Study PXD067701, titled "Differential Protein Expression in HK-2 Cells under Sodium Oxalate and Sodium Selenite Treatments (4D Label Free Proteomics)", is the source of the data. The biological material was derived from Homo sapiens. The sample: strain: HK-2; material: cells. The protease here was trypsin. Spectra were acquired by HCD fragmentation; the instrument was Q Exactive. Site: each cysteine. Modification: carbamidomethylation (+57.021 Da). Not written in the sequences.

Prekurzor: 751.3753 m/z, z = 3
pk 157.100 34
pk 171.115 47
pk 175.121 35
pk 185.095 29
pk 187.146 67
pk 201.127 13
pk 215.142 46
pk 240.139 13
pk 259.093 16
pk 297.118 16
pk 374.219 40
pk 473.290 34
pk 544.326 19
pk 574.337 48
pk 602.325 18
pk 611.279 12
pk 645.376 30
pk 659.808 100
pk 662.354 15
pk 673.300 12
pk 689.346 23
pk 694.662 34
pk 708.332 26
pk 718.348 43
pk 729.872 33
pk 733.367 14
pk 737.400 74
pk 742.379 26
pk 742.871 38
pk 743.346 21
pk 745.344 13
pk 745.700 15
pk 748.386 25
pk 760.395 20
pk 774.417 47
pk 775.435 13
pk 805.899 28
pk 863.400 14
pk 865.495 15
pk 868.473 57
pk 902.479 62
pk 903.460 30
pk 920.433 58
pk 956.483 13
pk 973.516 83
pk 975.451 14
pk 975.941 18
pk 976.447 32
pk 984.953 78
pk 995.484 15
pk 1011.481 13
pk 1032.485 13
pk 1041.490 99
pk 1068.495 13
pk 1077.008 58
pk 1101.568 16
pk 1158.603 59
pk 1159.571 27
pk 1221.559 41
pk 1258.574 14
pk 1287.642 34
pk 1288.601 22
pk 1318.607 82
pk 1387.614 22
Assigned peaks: 175.12 [y1 +R]; 473.29 [y4 +AVQ]; 574.34 [y5 +T]; 737.40 [y6 +Y]; 865.50 [y7 +K]; 748.39 [y12++]; 805.90 [y13++ +D]; 863.40 [y14++ +D]; 920.43 [y15++ +N]; 984.95 [y16++ +E]; 1041.49 [y17++ +L]; 1077.01 [y18++ +A]; 718.35 [y18+++]; 171.12 [b2 +VA]; 1258.57 [b11]; 1387.61 [b12 +E]; 975.45 [b17++]; 975.94 [y16-H2O++]; 976.45 [y16-NH3++]; 1032.49 [y17-H2O++]; 1068.50 [y18-NH3++]; 745.70 [prec-NH3+++]
ID: VALENDDRSEEEKYTAVQR
Confidence in the match: very high
PTMs: none
Theoretical neutral mass: 2251.0717 Da
Precursor mass error: +14.4 ppm
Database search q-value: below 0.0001
Protein: Ataxin-2 (ATXN2, Q99700)
Location: 458-476
Species: Homo sapiens
Measured neutral mass: 2251.104 Da
Residues whose order the peaks leave open: R8-E11, A16-V17
Probable co-eluting peptide: TLEGQAQETAVAQR, charge 2, m/z 751.39; its peaks: 215.14 [b2]; 374.22 [y3]; 544.33 [y5]; 645.38 [y6]; 774.42 [y7]; 902.48 [y8]; 973.52 [y9]; 1101.57 [y10]; 1158.60 [y11]; 1287.64 [y12]